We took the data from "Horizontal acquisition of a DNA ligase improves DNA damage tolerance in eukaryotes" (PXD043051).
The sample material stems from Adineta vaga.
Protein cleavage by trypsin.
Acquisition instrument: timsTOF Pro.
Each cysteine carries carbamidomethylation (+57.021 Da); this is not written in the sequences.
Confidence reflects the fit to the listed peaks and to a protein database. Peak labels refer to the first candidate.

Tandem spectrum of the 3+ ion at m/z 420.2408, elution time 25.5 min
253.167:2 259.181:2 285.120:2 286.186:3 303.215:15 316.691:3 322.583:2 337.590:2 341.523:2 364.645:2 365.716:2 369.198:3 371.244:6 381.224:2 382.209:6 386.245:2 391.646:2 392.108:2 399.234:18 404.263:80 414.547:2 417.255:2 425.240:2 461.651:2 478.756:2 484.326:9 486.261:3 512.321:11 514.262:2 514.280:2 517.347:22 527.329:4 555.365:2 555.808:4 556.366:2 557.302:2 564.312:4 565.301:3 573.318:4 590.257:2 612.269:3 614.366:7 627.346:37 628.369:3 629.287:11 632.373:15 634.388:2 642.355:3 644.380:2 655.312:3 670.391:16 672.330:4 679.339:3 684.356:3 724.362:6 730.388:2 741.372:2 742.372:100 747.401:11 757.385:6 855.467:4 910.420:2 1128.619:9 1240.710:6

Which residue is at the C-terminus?
R, that is, arginine.

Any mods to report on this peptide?
No modification to report.

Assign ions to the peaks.
- y2, 303.215
- y3, 404.263
- y4, 517.347
- y4++, 259.181
- y5, 632.373
- y5++, 316.691
- y6, 747.401
- y9++, 573.318
- b3, 399.234
- b4, 512.321
- b5, 627.346
- b6, 742.372
- b7, 855.467
- b8++, 478.756
- y2-NH3, 286.186
- y5-H2O, 614.366
- y8-H2O++, 486.261
- y9-H2O++, 564.312
- b2-NH3, 253.167
- b3-H2O, 381.224
- b3-NH3, 382.209
- b6-H2O, 724.362
- a3, 371.244
- a4, 484.326
- int. RELD, 514.262

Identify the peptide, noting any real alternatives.
IRELDDLTKR [99%]

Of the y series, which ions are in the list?
y2, y3, y4, y5, y6 and y9.

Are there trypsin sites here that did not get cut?
Count: 2. Location: after R2 and K9.